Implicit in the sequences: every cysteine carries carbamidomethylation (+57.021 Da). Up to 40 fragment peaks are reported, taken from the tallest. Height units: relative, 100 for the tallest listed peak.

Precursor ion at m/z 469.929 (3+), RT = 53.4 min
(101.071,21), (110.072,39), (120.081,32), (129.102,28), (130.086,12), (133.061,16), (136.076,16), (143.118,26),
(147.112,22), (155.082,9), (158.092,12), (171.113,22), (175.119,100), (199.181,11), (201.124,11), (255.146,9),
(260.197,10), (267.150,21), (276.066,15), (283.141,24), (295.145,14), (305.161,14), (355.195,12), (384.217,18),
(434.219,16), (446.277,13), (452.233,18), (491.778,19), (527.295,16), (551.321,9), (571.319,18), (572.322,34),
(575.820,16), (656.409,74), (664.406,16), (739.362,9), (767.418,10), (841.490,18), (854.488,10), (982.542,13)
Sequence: VASPAGAGTLHALSR
Confidence: secure
Modified residues: none | Share of listed intensity explained: 38% | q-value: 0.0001 | Protein match: Guanine nucleotide exchange protein SMCR8 (SMCR8, Q8TEV9) | Organism: Homo sapiens | Observed mass: 1406.765 Da
Explained peaks:
110.072  imm. H
143.118  a2
158.092  y1-NH3
171.113  b2
175.119  y1
355.195  b4
384.217  y12+++
446.277  y4
491.778  y10++
527.295  y11++
575.820  y12++
854.488  y8
982.542  y10

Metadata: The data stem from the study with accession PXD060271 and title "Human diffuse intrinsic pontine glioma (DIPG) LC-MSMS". Derived from Homo sapiens. Sample details: material: cells; extract: anti-Flag immunoprecipitation. The protein sample was treated with trypsin for digestion. Run on Q Exactive HF, fragmented with HCD.